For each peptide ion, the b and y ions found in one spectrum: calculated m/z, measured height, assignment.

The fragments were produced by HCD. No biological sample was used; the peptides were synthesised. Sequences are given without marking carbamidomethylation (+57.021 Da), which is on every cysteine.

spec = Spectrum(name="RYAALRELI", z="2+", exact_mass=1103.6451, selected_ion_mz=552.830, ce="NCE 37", msms=[
    (948.5513, 100, "y8"),
    (785.4880, 89, "y7"),
    (575.3300, 75, "b5"),
    (462.2459, 73, "b4"),
    (366.2192, 70, "b6²⁺"),
    (430.7405, 54, "b7²⁺"),
    (132.1019, 35, "y1"),
    (245.1860, 20, "y2"),
    (487.2825, 18, "b8²⁺"),
    (391.2088, 14, "b3"),
    (530.3297, 14, "y4"),
    (643.4138, 11, "y5"),
    (320.1717, 6, "b2"),
    (288.1686, 4, "b5²⁺")
])

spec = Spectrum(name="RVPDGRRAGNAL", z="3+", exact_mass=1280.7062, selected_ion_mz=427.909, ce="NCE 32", msms=[
    (407.7357, 100, "y8²⁺"),
    (468.2565, 51, "b4"),
    (132.1019, 5, "y1"),
    (513.7756, 4, "y10²⁺"),
    (203.1390, 2, "y2"),
    (256.1768, 2, "b2"),
    (563.3098, 1, "y11²⁺")
])

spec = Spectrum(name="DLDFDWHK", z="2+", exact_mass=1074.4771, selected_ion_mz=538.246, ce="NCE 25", msms=[
    (847.3734, 100, "y6"),
    (229.1183, 40, "b2"),
    (732.3464, 36, "y5"),
    (424.1903, 30, "y6²⁺"),
    (344.1452, 24, "b3"),
    (480.7323, 23, "y7²⁺"),
    (585.2780, 17, "y4"),
    (470.2510, 13, "y3"),
    (284.1717, 9, "y2"),
    (147.1128, 8, "y1"),
    (929.3788, 6, "b7"),
    (366.6768, 5, "y5²⁺"),
    (606.2406, 4, "b5"),
    (491.2137, 2, "b4"),
    (792.3199, 2, "b6")
])

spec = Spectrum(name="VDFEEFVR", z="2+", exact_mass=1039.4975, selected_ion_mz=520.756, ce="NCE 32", msms=[
    (826.4094, 100, "y6"),
    (941.4363, 79, "y7"),
    (550.2984, 55, "y4"),
    (679.3409, 54, "y5"),
    (215.1026, 37, "b2"),
    (421.2558, 19, "y3"),
    (175.1190, 12, "y1"),
    (413.7083, 8, "y6²⁺"),
    (274.1874, 5, "y2"),
    (362.1711, 5, "b3"),
    (491.2137, 1, "b4")
])

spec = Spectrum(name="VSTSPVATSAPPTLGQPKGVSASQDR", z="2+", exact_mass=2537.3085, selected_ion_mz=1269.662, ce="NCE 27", msms=[
    (1637.8606, 100, "y16"),
    (819.4339, 67, "y16²⁺"),
    (1044.5432, 36, "y10"),
    (1082.5715, 34, "y22²⁺"),
    (1229.6233, 26, "y12"),
    (901.4625, 25, "b10"),
    (175.1190, 19, "y1"),
    (663.3057, 15, "y6"),
    (984.5109, 12, "y20²⁺"),
    (1708.8977, 11, "y17"),
    (1795.9297, 11, "y18"),
    (948.9923, 9, "y19²⁺"),
    (1176.6113, 8, "y24²⁺"),
    (642.3457, 7, "b7"),
    (1540.8077, 7, "y15"),
    (743.3934, 6, "b8"),
    (854.9525, 6, "y17²⁺"),
    (1126.0875, 6, "y23²⁺"),
    (1342.7074, 6, "y13"),
    (1494.7799, 6, "b16"),
    (1896.9774, 6, "y19"),
    (505.2365, 5, "y4"),
    (472.2402, 4, "b5"),
    (571.3086, 4, "b6"),
    (898.4685, 4, "y18²⁺"),
    (1220.1273, 4, "y25²⁺"),
    (1309.6998, 4, "b14"),
    (1876.0175, 4, "b20"),
    (375.1874, 3, "b4"),
    (576.2736, 3, "y5"),
    (762.3741, 3, "y7"),
    (830.4254, 3, "b9"),
    (998.5153, 3, "b11"),
    (1172.6018, 3, "y11"),
    (1968.0145, 3, "y20"),
    (1196.6157, 2, "b13"),
    (1366.7213, 2, "b15"),
    (1443.7550, 2, "y14")
])

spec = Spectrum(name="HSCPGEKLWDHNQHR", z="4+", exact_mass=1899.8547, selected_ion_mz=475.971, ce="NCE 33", msms=[
    (554.2794, 100, "y4"),
    (385.1289, 66, "b3"),
    (175.1190, 65, "y1"),
    (346.1728, 64, "y5²⁺"),
    (553.2679, 54, "y8²⁺"),
    (496.7259, 49, "y7²⁺"),
    (225.0982, 45, "b2"),
    (440.2365, 42, "y3"),
    (758.8738, 40, "y12²⁺"),
    (668.2457, 34, "b6"),
    (691.3383, 31, "y5"),
    (312.1779, 30, "y2"),
    (539.2031, 28, "b5"),
    (605.7691, 28, "b10²⁺"),
    (806.3652, 26, "y6"),
    (617.3154, 25, "y9²⁺"),
    (506.2516, 24, "y12³⁺"),
    (992.4445, 20, "y7"),
    (403.6862, 18, "y6²⁺"),
    (710.3475, 17, "y11²⁺"),
    (455.2160, 13, "b8²⁺"),
    (674.2986, 12, "b11²⁺"),
    (277.6433, 10, "y4²⁺"),
    (270.1052, 9, "b5²⁺"),
    (449.8681, 9, "b11³⁺"),
    (487.8824, 9, "b12³⁺"),
    (796.3406, 9, "b7"),
    (1105.5286, 8, "y8"),
    (241.5945, 7, "b4²⁺"),
    (404.1819, 7, "b10³⁺"),
    (548.2557, 7, "b9²⁺"),
    (681.8367, 7, "y10²⁺"),
    (411.8794, 6, "y9³⁺"),
    (559.5952, 5, "y13³⁺"),
    (576.2549, 4, "b14³⁺"),
    (588.6059, 4, "y14³⁺"),
    (731.3201, 3, "b12²⁺"),
    (266.1184, 2, "b7³⁺"),
    (909.4247, 2, "b8"),
    (156.5926, 1, "y2²⁺")
])